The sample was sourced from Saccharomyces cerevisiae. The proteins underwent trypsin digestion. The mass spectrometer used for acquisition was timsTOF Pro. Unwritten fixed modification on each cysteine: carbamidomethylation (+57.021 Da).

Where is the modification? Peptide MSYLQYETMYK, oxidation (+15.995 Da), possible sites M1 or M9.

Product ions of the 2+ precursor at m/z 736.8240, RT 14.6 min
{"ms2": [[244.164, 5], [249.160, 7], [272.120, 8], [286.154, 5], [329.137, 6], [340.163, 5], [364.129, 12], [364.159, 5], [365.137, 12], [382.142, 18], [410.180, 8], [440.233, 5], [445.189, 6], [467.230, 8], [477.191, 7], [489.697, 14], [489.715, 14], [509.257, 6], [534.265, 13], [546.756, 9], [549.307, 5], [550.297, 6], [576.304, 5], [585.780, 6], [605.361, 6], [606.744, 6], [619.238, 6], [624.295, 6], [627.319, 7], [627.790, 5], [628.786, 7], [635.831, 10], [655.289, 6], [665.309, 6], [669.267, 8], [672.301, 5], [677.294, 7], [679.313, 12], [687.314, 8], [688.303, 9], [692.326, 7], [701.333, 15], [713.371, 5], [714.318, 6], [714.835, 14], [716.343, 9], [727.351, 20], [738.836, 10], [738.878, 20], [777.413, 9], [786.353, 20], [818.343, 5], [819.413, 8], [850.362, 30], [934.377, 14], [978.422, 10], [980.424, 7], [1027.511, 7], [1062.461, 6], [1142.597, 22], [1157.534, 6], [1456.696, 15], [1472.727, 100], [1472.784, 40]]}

The site of modification is M9; the peptide is MSYLQYETM(+15.99)YK. The ions b3 at 382.142, b6 at 786.353 and y6 at 850.362 fit M9 and not M1.

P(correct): 99%
Peak assignments:
y6	850.362
y7	978.422
y7(2+)	489.715
y9(2+)	627.790
b3	382.142
b6	786.353
y8-64	1027.511
b3-18	364.129